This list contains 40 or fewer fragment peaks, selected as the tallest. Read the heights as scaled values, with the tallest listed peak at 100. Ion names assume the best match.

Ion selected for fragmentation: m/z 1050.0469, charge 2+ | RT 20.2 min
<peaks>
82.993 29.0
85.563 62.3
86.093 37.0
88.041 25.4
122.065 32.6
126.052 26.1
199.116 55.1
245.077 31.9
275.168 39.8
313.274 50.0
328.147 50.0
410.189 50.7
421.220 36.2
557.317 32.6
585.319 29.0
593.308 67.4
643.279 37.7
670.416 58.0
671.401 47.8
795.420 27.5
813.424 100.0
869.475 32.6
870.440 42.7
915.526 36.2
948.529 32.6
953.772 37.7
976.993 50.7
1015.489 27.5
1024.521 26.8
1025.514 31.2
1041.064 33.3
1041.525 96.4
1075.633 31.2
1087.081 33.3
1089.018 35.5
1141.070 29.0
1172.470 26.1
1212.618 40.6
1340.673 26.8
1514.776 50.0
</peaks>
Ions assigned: b7 813.424, parent-NH3²⁺ 1041.525, b17²⁺ 976.993, y13 1514.776, y8-NH3 870.440, b10 1212.618, y3 275.168, parent-H2O²⁺ 1041.064, a5 557.317, y9 M+1 1025.514, b5 585.319, b7-H2O 795.420, y9 1024.521, b11 1340.673, D immonium 88.041
Rank 1: KVDEIIDYVHQNLQEAGK
P(correct): 0.90
PTMs: none | Monoisotopic mass: 2098.0695 Da | Share of listed intensity explained: 40% | Backbone bonds with an ion: 7 of 17 | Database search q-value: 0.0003 | Protein's organism: Apis mellifera | Precursor neutral mass: 2098.079 Da

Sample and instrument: The sample was prepared from Apis mellifera. Recorded for this sample: material: sperm; time: adult male, 2-3 weeks after emergence; method: MudPIT, strong cation exchange then C18, Agilent QTOF. The enzyme used for digestion was trypsin.